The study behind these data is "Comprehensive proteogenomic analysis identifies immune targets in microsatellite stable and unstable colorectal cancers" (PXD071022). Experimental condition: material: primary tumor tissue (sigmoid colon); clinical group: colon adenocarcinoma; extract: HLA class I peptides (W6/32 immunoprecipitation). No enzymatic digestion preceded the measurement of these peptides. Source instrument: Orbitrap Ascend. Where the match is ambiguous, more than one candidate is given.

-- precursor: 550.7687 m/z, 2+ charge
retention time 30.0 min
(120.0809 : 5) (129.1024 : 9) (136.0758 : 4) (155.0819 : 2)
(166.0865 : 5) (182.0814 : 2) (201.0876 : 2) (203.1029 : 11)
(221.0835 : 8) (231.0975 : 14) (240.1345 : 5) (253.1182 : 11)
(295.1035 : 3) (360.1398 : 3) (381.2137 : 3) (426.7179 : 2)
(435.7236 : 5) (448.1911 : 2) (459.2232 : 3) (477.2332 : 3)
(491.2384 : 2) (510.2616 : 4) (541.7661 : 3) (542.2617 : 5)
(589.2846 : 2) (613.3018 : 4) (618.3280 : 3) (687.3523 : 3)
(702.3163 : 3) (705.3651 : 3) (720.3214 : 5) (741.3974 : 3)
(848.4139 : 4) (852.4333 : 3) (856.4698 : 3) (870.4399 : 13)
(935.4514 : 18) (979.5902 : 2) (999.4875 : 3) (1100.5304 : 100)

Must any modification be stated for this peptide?
No modifications to list.

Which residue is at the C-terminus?
F = phenylalanine.

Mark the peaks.
166.0865  y1 +F
253.1182  y2 +S
381.2137  y3 +K
613.3018  y5 +TM
741.3974  y6 +K
870.4399  y7 +E
435.7236  y7²⁺
999.4875  y8 +E
231.0975  b2 +TE
360.1398  b3 +E
589.2846  b5 +KT
720.3214  b6 +M
848.4139  b7 +K
935.4514  b8 +S
852.4333  y7-H2O
426.7179  y7-H2O²⁺
491.2384  y8-H2O²⁺
702.3163  b6-H2O
459.2232  b8-H2O²⁺
203.1029  a2
541.7661  parent-H2O²⁺
1100.5304  parent
120.0809  imm F

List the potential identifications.
TEEKTMKSF [very high]

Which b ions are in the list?
b2, b3, b5, b6, b7 and b8.

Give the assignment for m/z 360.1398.
You are looking at b3 at m/z 360.1398, which corresponds to the first 3 residues (TEE), charge 1+.

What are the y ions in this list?
y1, y2, y3, y5, y6, y7 and y8.

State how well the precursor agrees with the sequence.
Using the theoretical m/z of 550.7683, one obtains an error of +0.8 ppm.